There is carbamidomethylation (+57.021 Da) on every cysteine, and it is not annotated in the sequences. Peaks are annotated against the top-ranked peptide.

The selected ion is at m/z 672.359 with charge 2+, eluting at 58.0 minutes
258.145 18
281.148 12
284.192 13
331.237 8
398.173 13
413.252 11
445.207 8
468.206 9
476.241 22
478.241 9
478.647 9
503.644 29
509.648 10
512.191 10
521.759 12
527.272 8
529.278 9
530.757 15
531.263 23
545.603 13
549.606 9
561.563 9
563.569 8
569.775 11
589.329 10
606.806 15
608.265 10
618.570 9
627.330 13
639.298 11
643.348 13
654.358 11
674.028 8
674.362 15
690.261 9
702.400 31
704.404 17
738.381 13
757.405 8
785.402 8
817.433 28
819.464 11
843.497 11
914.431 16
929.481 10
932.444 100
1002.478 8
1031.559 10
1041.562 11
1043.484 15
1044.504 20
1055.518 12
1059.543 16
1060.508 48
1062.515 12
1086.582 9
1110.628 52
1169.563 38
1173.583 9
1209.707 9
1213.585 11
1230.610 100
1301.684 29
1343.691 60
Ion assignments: 258.145 y2-H2O; 284.192 b3; 476.241 y4; 521.759 y9-H2O^2+; 527.272 b5; 530.757 y9^2+; 589.329 y5; 606.806 y11-H2O^2+; 702.400 y6; 738.381 b7-NH3; 817.433 y7; 914.431 y8-H2O; 932.444 y8; 1043.484 y9-NH3; 1060.508 y9; 1173.583 y10; 1213.585 y11-NH3; 1230.610 y11; 1343.691 precursor
Leading candidate: IGIQDDLLAEEK - 0.99
Modified residues: none
Chemical formula: C58H98N14O22
Calculated mass: 1342.6980 Da
Cleavages seen: 8 of 11
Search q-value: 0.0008

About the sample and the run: For digestion, trypsin was used. Data were collected on timsTOF Pro.